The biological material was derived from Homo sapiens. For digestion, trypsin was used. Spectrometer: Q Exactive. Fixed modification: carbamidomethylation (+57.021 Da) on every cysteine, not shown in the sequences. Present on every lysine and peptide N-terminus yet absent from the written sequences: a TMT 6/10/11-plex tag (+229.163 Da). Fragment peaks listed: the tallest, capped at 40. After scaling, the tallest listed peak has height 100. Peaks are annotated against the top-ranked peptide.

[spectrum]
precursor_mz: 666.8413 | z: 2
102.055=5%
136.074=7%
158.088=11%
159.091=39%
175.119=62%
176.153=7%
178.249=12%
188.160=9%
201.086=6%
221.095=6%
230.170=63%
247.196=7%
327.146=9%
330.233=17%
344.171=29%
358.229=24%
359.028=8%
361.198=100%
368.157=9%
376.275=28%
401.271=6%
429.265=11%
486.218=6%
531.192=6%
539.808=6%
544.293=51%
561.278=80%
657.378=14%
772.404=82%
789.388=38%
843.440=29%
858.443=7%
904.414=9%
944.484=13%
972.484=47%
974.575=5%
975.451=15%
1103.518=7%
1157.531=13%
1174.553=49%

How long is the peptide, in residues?
It has 9 residues.

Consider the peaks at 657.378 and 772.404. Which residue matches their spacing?
The residue matching the gap of 115.026 is aspartate (D), residue mass 115.027.

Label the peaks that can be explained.
175.12 = y1, 361.20 = y2, 561.28 = y4, 789.39 = y6, 904.41 = y7, 975.45 = y8, 358.23 = b1, 429.27 = b2, 544.29 = b3, 657.38 = b4, 772.40 = b5, 843.44 = b6, 972.48 = b7, 344.17 = y2-17, 330.23 = a1, 401.27 = a2, 944.48 = a7, 201.09 = AE internal, 102.06 = immonium E, 159.09 = immonium W, 230.17 = whole tag

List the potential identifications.
QADLDAEWR
How sure: very high

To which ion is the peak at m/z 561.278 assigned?
The signal at m/z 561.278 is annotated y4: the last 4 residues (AEWR), charge 1+.

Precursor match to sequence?
Theoretical m/z 666.8409; mass error +0.6 ppm.